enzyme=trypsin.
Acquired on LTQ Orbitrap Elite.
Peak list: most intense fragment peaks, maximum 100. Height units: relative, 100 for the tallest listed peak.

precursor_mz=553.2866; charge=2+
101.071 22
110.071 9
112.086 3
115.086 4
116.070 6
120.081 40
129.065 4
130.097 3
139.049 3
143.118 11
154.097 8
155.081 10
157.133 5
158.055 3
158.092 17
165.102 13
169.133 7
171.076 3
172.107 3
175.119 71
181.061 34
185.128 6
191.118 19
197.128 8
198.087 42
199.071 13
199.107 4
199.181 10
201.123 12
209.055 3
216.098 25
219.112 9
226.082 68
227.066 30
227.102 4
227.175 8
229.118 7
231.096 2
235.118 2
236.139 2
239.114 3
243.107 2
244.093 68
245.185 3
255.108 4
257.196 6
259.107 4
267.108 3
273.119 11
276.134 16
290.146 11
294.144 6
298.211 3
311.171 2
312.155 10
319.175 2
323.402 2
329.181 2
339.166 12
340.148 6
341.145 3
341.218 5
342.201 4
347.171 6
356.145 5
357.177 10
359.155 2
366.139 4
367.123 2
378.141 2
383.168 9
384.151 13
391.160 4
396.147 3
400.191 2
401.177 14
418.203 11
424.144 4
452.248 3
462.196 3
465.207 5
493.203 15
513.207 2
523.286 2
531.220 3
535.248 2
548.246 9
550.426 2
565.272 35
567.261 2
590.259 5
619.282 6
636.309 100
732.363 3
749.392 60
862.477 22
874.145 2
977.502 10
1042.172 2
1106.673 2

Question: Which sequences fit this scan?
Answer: {"QDIIAFQDR": "near certain"}

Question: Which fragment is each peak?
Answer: 636.309 [y5]; 175.119 [y1]; 226.082 [b2-H2O]; 244.093 [b2]; 749.392 [y6]; 120.081 [F immonium]; 565.272 [y4]; 227.066 [b2-NH3]; 216.098 [a2]; 862.477 [y7]; 101.071 [a1]; 191.118 [internal-AF-CO]; 158.092 [y1-NH3]; 276.134 [internal-FQ]; 401.177 [y3-NH3]; 201.123 [internal-DI-CO]; 339.166 [b3-H2O]; 273.119 [y2-NH3]; 418.203 [y3]; 290.146 [y2]; 977.502 [y8]; 357.177 [b3]; 199.181 [internal-II-CO]; 219.112 [internal-AF]; 548.246 [y4-NH3]; 227.175 [internal-II]; 229.118 [internal-DI]; 340.148 [b3-NH3]; 185.128 [internal-IA]; 619.282 [y5-NH3]; 347.171 [internal-AFQ]; 157.133 [internal-IA-CO]; 391.160 [internal-FQD]; 342.201 [internal-DII]; 298.211 [internal-IIA]; 112.086 [R-NH3 immonium]; 732.363 [y6-NH3]; 462.196 [internal-AFQD]; 452.248 [b4-H2O]; 400.191 [y3-H2O]; 329.181 [a3]; 523.286 [b5-H2O]

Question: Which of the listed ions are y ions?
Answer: y1, y2, y3, y4, y5, y6, y7 and y8.